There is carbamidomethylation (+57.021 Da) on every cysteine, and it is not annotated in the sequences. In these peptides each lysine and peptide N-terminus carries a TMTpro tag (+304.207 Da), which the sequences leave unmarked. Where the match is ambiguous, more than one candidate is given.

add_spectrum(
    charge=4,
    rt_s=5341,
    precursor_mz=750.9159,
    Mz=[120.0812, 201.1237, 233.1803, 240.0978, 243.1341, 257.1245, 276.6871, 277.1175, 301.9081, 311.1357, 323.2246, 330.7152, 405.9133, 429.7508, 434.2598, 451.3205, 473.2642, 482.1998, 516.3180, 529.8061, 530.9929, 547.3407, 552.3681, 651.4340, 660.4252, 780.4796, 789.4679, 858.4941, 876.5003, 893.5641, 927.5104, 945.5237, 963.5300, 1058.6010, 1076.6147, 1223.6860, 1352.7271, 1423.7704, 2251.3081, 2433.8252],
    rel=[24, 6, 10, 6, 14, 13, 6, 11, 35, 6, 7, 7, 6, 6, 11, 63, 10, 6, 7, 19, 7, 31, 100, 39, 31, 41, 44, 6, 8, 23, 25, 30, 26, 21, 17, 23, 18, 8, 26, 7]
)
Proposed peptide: ELLESSLFEAQQQNSVIEVTK
P(correct): 0.99
Mods: only the fixed ones; Molecular formula: C120[13C]14H220N28[15N]4O44; Calculated mass: 2999.6312 Da; Mass error: +1.1 ppm; Matched intensity: 76%; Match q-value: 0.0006
Fragment annotation:
| m/z | ion |
|---|---|
| 451.32 | y1 +K |
| 552.37 | y2 +T |
| 276.69 | y2++ |
| 651.43 | y3 +V |
| 780.48 | y4 +E |
| 893.56 | y5 +I |
| 434.26 | b1 +E |
| 547.34 | b2 +L |
| 660.43 | b3 +L |
| 789.47 | b4 +E |
| 876.50 | b5 +S |
| 963.53 | b6 +S |
| 1076.61 | b7 +L |
| 1223.69 | b8 +F |
| 1352.73 | b9 +E |
| 1423.77 | b10 +A |
| 858.49 | b5-H2O |
| 945.52 | b6-H2O |
| 1058.60 | b7-H2O |
| 201.12 | internal SL |
| 243.13 | internal LE |
| 257.12 | internal QQ |
| 277.12 | internal FE |
| 120.08 | F immonium |

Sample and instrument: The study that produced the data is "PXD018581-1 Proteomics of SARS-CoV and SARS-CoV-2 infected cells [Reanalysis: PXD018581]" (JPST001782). Samples were multiplexed with TMT labelling, so each run holds several conditions. H1299 cells infected with SARS-CoV or SARS-CoV-2 or uninfected; TMT-labelled proteome and phosphopeptide-enriched samples analysed on a Q Exactive HF-X; reanalysed with MaxQuant. Experimental condition: organism: Homo sapiens; strain: H1299; material: cells. Digested with trypsin. The mass spectrometer was Q Exactive HF-X.